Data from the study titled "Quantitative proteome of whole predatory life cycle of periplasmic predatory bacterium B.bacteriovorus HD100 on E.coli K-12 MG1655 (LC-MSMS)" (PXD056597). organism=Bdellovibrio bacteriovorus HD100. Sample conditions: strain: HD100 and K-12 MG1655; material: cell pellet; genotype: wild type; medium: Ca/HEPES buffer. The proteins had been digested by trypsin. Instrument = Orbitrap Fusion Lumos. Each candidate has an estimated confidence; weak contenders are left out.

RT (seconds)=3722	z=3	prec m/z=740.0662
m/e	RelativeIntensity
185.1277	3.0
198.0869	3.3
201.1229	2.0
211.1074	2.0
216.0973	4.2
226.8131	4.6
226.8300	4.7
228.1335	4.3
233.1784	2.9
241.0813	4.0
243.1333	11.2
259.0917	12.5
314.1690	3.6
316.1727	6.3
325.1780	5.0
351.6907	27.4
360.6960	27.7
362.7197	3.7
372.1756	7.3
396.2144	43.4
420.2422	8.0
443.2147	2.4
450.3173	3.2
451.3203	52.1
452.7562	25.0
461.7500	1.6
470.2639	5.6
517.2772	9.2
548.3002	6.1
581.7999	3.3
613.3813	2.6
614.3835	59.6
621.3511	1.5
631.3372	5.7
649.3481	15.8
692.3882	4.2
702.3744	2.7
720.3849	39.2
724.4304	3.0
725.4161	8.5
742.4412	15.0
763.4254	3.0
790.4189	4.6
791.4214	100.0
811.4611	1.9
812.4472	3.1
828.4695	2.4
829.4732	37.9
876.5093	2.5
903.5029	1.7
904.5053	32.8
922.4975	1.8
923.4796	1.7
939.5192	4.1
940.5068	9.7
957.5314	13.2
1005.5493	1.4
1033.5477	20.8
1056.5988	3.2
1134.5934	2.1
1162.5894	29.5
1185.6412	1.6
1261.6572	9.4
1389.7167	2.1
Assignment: (tmtpro)-DQTAALEEVQSQYK(tmtpro) (0.99)
Calculated monoisotopic mass: 2217.1774 Da
Precursor mass error: -0.3 ppm
Explained intensity: 75%
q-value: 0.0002
Protein match: Bdellovibrio beta-sandwich domain-containing protein (Bd1859, Q6MLZ4)
Species: Bdellovibrio bacteriovorus
Neutral mass: 2217.177 Da
Order taken from the database: none
Fragment matches:
b5+	791.4214
y2+	614.3835
y1+	451.3203
b4+	720.3849
y4+	829.4732
b6+	904.5053
b8+	1162.5894
b7+	1033.5477
b3+	649.3481
y3+	742.4412
y5+	957.5314
internal EE	259.0917
internal LE	243.1333
y5-NH3+	940.5068
b9+	1261.6572
y3-NH3+	725.4161
b1+	420.2422
internal LEE	372.1756
b2+	548.3002
b3-H2O+	631.3372
y5-H2O++	470.2639
internal VQ	228.1335
a4+	692.3882
internal QS	216.0973
y5-H2O+	939.5192
internal EE-H2O	241.0813
internal ALE	314.1690
internal QS-H2O	198.0869
y6+	1056.5988
y4-NH3+	812.4472
y3-H2O+	724.4304
internal AL	185.1277
a5+	763.4254
b4-H2O+	702.3744
a6+	876.5093
internal ALEE	443.2147
a8+	1134.5934
b10+	1389.7167
y4-H2O+	811.4611
y7+	1185.6412
a3+	621.3511
a7+	1005.5493